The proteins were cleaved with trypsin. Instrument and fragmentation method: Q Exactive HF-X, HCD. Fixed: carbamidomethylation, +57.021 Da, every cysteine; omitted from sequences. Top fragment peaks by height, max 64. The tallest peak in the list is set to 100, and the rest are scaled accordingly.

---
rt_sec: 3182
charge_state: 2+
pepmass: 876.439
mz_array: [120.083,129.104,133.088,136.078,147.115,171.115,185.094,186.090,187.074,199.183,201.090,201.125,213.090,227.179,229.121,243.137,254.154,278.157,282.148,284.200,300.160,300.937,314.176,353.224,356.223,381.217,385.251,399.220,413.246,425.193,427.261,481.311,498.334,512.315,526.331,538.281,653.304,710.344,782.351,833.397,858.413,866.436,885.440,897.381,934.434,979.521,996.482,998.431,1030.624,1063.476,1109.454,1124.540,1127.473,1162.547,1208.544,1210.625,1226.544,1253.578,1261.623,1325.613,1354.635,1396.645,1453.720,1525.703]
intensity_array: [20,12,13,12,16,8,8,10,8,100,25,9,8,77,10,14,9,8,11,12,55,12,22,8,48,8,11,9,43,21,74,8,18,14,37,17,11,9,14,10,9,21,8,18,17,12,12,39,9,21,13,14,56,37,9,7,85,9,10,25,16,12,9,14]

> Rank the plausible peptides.
* LIEAVVETDEDLM[+15.9949]MK, high, 90%
* LIEAVVETDEDLMM[+15.9949]K, very low, 5%
Localization is not certain.

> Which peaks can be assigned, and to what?
199.183 a_2
1226.544 y_10
227.179 b_2
427.261 b_4
1127.473 y_9
300.160 internal EAV
356.223 b_3
413.246 internal IEAV
998.431 y_8
1162.547 y_10-CH4SO
526.331 b_5
201.090 internal EA
1325.613 y_11
314.176 internal IEA
1063.476 y_9-CH4SO
425.193 y_3
498.334 a_5
897.381 y_7
538.281 y_4
934.434 y_8-CH4SO
147.115 y_1
782.351 y_6
1525.703 y_13
243.137 internal IE
1109.454 y_9-H2O
1396.645 y_12
129.104 y_1-H2O
282.148 internal EAV-H2O
653.304 y_5
1261.623 y_11-CH4SO
229.121 internal VE
1208.544 y_10-H2O
201.125 internal VE-CO
171.115 internal AV
278.157 y_2